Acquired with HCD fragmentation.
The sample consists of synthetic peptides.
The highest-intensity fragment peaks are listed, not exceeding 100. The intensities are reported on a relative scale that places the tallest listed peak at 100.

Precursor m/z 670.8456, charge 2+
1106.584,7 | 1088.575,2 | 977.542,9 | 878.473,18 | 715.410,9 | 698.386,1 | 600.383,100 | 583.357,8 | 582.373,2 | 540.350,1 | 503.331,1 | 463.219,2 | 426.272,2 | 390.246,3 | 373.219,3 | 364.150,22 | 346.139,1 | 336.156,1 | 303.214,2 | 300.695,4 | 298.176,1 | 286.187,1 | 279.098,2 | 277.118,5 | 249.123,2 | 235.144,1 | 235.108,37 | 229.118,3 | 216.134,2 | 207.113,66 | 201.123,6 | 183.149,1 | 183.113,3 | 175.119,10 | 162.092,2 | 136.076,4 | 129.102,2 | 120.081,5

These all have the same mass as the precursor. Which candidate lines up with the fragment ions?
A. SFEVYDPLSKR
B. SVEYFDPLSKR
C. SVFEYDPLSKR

Candidate A.

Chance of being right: 99%
Peak annotations: 120.081: F immonium; 136.076: Y immonium; 175.119: y(1); 183.113: int(LS-H2O); 201.123: int(LS); 207.113: a(2); 216.134: int(SK); 229.118: int(EV); 235.108: b(2); 249.123: int(FE-CO); 277.118: int(FE); 279.098: int(YD); 286.187: y(2)-NH3; 298.176: int(PLS); 300.695: y(5)²⁺; 303.214: y(2); 336.156: a(3); 346.139: b(3)-H2O; 364.150: b(3); 373.219: y(3)-NH3; 390.246: y(3); 426.272: int(PLSK); 463.219: b(4); 503.331: y(4); 582.373: y(5)-H2O; 583.357: y(5)-NH3; 600.383: y(5); 698.386: y(6)-NH3; 715.410: y(6); 878.473: y(7); 977.542: y(8); 1088.575: y(9)-H2O; 1106.584: y(9)